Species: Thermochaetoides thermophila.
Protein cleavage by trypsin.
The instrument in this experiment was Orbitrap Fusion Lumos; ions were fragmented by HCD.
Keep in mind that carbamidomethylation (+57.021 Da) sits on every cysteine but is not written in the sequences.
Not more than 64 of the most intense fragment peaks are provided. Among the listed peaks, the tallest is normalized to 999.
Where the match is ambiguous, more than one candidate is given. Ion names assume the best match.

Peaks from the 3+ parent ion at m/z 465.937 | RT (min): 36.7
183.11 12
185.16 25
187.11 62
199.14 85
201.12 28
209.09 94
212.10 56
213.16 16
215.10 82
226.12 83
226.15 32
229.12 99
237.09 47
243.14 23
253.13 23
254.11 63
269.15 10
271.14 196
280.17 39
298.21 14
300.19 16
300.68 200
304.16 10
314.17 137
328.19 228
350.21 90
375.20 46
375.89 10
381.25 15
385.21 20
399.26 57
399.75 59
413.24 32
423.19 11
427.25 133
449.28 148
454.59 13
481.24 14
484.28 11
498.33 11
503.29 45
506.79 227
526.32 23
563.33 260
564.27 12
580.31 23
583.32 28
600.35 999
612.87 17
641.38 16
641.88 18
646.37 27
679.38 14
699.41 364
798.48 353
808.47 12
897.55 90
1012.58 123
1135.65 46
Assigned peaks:
y2: 304.16
y3: 375.20
y4: 503.29
y5: 600.35
y5²⁺: 300.68
y6: 699.41
y6²⁺: 350.21
y7: 798.48
y7²⁺: 399.75
y8: 897.55
y8²⁺: 449.28
y9: 1012.58
y9²⁺: 506.79
y10²⁺: 563.33
y10³⁺: 375.89
y11²⁺: 612.87
y12²⁺: 641.38
b3: 271.14
y5-NH3: 583.32
b3-H2O: 253.13
b3-NH3: 254.11
b5-H2O: 481.24
b6-H2O: 580.31
b7-H2O: 679.38
a3: 243.14
internal VL-CO: 185.16
internal DV-CO: 187.11
internal VV: 199.14
internal LD-CO: 201.12
internal VL: 213.16
internal DV: 215.10
internal PK: 226.15
internal LD: 229.12
internal VVV: 298.21
internal DVV: 314.17
internal VLD: 328.19
internal GVLD: 385.21
internal DVVV: 413.24
internal VLDV: 427.25
y12²⁺+i: 641.88
Best hit: NGVLDVVVPKAER, 99%
Modified residues: none; Molecular formula: C61H106N18O19; Intensity explained: 88%; Bond coverage: 11 of 12; Taxon: Chaetomium thermophilum; Order taken from the database: E12-R13